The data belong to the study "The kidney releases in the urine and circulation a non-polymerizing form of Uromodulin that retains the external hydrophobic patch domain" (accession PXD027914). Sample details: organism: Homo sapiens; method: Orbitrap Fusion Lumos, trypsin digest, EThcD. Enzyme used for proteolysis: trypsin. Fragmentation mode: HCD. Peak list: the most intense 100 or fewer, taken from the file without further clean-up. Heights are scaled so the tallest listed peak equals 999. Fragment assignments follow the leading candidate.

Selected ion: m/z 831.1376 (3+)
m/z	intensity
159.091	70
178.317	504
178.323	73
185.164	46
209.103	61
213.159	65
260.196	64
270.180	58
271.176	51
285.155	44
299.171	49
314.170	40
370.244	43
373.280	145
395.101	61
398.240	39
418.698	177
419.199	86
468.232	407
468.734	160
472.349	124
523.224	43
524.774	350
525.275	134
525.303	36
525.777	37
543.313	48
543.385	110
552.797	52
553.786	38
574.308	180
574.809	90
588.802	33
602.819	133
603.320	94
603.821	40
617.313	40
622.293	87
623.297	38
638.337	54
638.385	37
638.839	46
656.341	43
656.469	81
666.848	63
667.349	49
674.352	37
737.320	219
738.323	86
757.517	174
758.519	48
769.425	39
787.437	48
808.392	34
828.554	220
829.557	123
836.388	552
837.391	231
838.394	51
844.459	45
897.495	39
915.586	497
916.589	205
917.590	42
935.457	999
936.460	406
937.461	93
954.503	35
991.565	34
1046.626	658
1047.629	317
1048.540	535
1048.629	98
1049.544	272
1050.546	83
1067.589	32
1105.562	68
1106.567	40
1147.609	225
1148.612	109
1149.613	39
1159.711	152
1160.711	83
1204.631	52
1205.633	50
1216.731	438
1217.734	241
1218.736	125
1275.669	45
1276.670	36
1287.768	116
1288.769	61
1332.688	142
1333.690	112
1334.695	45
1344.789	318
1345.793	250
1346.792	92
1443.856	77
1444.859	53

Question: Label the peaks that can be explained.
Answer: 260.196 y2+ | 373.280 y3+ | 472.349 y4+ | 543.385 y5+ | 656.469 y6+ | 757.517 y7+ | 828.554 y8+ | 915.586 y9+ | 1046.626 y10+ | 1159.711 y11+ | 1216.731 y12+ | 1287.768 y13+ | 1344.789 y14+ | 1443.856 y15+ | 209.103 b2+ | 523.224 b5+ | 622.293 b6+ | 737.320 b7+ | 836.388 b8+ | 418.698 b8++ | 935.457 b9+ | 468.232 b9++ | 1048.540 b10+ | 524.774 b10++ | 1147.609 b11+ | 574.308 b11++ | 1204.631 b12+ | 602.819 b12++ | 1275.669 b13+ | 638.337 b13++ | 1332.688 b14+ | 666.848 b14++ | 808.392 a8+ | 185.164 internal-VL-CO | 213.159 internal-VL | 270.180 internal-LVG | 285.155 internal-VGAG | 299.171 internal-GAGI | 314.170 internal-VDV | 419.199 b8++ 13C | 468.734 b9++ 13C | 525.275 b10++ 13C | 525.777 b10++ 13C2 | 574.809 b11++ 13C | 603.320 b12++ 13C | 603.821 b12++ 13C2 | 623.297 b6+ 13C | 638.839 b13++ 13C | 667.349 b14++ 13C | 738.323 b7+ 13C | 758.519 y7+ 13C | 829.557 y8+ 13C | 837.391 b8+ 13C | 838.394 b8+ 13C2 | 916.589 y9+ 13C | 917.590 y9+ 13C2 | 936.460 b9+ 13C | 937.461 b9+ 13C2 | 1047.629 y10+ 13C | 1048.629 y10+ 13C2 | 1049.544 b10+ 13C | 1050.546 b10+ 13C2 | 1148.612 b11+ 13C | 1149.613 b11+ 13C2 | 1160.711 y11+ 13C | 1205.633 b12+ 13C | 1217.734 y12+ 13C | 1218.736 y12+ 13C2 | 1276.670 b13+ 13C | 1288.769 y13+ 13C | 1333.690 b14+ 13C | 1334.695 b14+ 13C2 | 1345.793 y14+ 13C | 1346.792 y14+ 13C2 | 1444.859 y15+ 13C

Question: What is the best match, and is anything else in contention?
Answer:
1. AHNEAVDVVLVGAGIMSATLAVLLK: 0.99